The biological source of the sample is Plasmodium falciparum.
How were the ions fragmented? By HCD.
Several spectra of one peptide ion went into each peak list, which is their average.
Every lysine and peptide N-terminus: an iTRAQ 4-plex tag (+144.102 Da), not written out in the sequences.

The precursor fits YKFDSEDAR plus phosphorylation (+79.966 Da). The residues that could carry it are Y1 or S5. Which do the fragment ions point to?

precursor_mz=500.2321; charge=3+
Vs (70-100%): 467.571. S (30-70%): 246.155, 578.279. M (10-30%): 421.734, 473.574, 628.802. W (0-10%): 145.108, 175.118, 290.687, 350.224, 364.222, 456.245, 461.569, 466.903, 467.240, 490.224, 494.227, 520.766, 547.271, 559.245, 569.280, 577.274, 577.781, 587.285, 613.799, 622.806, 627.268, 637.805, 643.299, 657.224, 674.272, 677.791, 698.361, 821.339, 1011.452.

On the basis of b(2)++ at 290.687, b(3)++ at 364.222 and b(4)++ at 421.734, the site that fits is S5, not Y1. Site = S5; peptide = YKFDS[Phospho]EDAR.

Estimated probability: 0.99
Annotated peaks: tag ion 145.108; y(1) 175.118; y(2) 246.155; b(2)++ 290.687; b(3)++ 364.222; b(4)++ 421.734; b(5)-H3PO4++ 456.245; parent-H3PO4+++ 467.571; y(4) 490.224; parent-H2O+++ 494.227; b(6)-H3PO4++ 520.766; y(8)-H3PO4++ 547.271; y(5)-H3PO4 559.245; b(7)-H3PO4++ 578.279; b(8)-H3PO4++ 613.799; b(7)++ 627.268; y(5) 657.224; y(6)-H3PO4 674.272; y(7)-H3PO4 821.339